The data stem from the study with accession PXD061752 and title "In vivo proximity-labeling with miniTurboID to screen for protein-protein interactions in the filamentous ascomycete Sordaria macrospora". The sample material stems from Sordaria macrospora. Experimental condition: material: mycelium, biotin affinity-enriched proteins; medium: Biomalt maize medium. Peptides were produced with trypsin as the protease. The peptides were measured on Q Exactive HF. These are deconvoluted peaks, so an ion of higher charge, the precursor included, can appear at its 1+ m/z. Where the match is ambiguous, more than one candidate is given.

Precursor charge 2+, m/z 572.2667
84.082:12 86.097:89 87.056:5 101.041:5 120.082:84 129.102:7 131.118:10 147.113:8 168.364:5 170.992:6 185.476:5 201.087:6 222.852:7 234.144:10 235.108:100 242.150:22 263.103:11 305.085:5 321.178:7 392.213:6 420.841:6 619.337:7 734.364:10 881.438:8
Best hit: DFFDNIASSK
Estimated confidence: 0.99
Modifications: none
Calculated monoisotopic mass: 1142.5244 Da
Mass error: -4.9 ppm
Matched intensity: 83%
Cleavages seen: 7 of 9
Source protein: TOG domain-containing protein (SMACR_06093, A0A8S8ZKU9)
Residues: 290-299
Protein's organism: Sordaria macrospora
Residues whose order the peaks leave open: D1-F2, N5-I6
Annotation:
84.082	imm. K-NH3
86.097	imm. L/I
87.056	imm. N
120.082	imm. F
129.102	y1-H2O
147.113	y1
234.144	y2
235.108	a2
263.103	b2
321.178	y3
392.213	y4
619.337	y6
734.364	y7
881.438	y8